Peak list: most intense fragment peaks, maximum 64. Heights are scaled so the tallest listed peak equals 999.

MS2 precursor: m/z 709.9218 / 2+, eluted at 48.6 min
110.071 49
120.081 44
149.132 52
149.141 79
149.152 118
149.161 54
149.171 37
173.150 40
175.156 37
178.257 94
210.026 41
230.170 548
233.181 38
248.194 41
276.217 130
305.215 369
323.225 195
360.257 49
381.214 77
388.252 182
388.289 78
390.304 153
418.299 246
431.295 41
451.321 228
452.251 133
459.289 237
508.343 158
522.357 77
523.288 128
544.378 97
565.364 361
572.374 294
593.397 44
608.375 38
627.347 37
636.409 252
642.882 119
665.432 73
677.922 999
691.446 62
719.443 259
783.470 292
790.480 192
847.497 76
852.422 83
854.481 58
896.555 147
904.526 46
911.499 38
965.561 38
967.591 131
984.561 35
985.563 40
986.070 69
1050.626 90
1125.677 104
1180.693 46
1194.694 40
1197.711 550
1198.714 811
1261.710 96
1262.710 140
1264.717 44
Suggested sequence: (tmtpro)-M(ox)ALFAGGK(tmtpro) (high)
PTMs: a TMTpro tag on the N-terminus, oxidation on M1 and a TMTpro tag on K8
Chemical formula: C52[13C]14H109N11[15N]4O16S
Matched intensity: 44%
Backbone bonds with an ion: 6 of 7
Residues the ladder does not order: F4-A5
Fragment matches:
110.071 49 ?
120.081 44 Imm-F
149.132 52 ?
149.141 79 ?
149.152 118 ?
149.161 54 ?
149.171 37 ?
173.150 40 ?
175.156 37 ?
178.257 94 ?
210.026 41 ?
230.170 548 ?
233.181 38 ?
248.194 41 ?
276.217 130 ?
305.215 369 whole tag
323.225 195 ?
360.257 49 ?
381.214 77 ?
388.252 182 ?
388.289 78 ?
390.304 153 ?
418.299 246 ?
431.295 41 ?
451.321 228 y1
452.251 133 b1
459.289 237 b2-CH4SO
508.343 158 y2
522.357 77 ?
523.288 128 b2
544.378 97 ?
565.364 361 y3
572.374 294 b3-CH4SO
593.397 44 ?
608.375 38 a3
627.347 37 ?
636.409 252 ?
642.882 119 ?
665.432 73 ?
677.922 999 parent-CH4SO++
691.446 62 ?
719.443 259 b4-CH4SO
783.470 292 y5
790.480 192 b5-CH4SO
847.497 76 b6-CH4SO
852.422 83 ?
854.481 58 b5
896.555 147 y6
904.526 46 b7-CH4SO
911.499 38 b6
965.561 38 ?
967.591 131 y7
984.561 35 ?
985.563 40 ?
986.070 69 ?
1050.626 90 ?
1125.677 104 ?
1180.693 46 ?
1194.694 40 ?
1197.711 550 ?
1198.714 811 ?
1261.710 96 ?
1262.710 140 ?
1264.717 44 ?

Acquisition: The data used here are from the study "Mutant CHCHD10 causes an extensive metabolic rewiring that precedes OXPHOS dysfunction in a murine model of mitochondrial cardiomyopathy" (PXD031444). The biological material was derived from Mus musculus. The sample: material: heart. Proteolysis: trypsin. Note that the data were acquired on Orbitrap Fusion Lumos with HCD fragmentation.